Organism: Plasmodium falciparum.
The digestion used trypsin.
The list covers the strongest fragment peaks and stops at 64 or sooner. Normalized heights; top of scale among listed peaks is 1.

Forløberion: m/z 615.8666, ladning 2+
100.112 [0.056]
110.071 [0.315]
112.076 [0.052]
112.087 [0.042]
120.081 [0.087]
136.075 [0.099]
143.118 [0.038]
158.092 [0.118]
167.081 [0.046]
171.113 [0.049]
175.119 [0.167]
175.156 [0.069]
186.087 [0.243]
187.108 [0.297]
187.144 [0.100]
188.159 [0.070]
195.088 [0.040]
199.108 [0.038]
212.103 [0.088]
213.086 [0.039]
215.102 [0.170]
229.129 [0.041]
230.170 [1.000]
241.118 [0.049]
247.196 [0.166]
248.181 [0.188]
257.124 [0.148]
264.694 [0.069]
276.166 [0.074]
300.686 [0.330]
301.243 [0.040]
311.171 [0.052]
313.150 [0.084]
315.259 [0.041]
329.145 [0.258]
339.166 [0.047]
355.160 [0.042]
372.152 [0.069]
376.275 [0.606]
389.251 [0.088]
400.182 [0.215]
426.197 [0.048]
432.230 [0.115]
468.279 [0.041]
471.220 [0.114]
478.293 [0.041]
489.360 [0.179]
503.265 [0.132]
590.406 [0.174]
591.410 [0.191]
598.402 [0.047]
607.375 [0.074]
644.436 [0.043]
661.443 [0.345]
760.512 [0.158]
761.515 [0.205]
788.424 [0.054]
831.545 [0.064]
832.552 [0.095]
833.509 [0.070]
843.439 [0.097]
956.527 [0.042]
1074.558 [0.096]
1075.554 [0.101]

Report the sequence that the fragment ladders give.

The precursor at m/z 615.8666 with charge 2+ has a neutral mass of 1229.719 Da.

Take water plus a proton (19.018) as the start and read the y series from the C-terminus:
y1 376.275: +357.257 = K(+229.16)
y2 489.360: +113.085 = L/I
y3 590.406: +101.046 = T
y4 661.443: +71.037 = A
y5 760.512: +99.069 = V
y6 831.545: +71.033 = A
Remainder from the last y ion to MH+: 399.18 = residues left unassigned

b series, read from the N-terminus, starting from a proton (1.007):
b2 215.102: +214.095 = a gap, perhaps D + V
b3 329.145: +114.043 = N
b4 400.182: +71.037 = A
b5 471.220: +71.038 = A

Result: <gap 214.095>NAAVATLK(tmt), incomplete where a mass is shown. Mass does not tell L from I, so L stands for either.

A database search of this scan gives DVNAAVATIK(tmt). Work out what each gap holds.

214.095 Da is DV, whose residues add up to 214.095.
The whole peptide comes to 1229.718 Da, against 1229.719 measured.

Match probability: 99%
Peak annotations: 230.170 is cleaved tag; 376.275 is y1+; 661.443 is y4+; 187.108 is a2+; 329.145 is b3+; 400.182 is b4+; 489.360 is y2+; 590.406 is y3+; 215.102 is b2+; 760.512 is y5+; 257.124 is int(NAA); 471.220 is b5+; 831.545 is y6+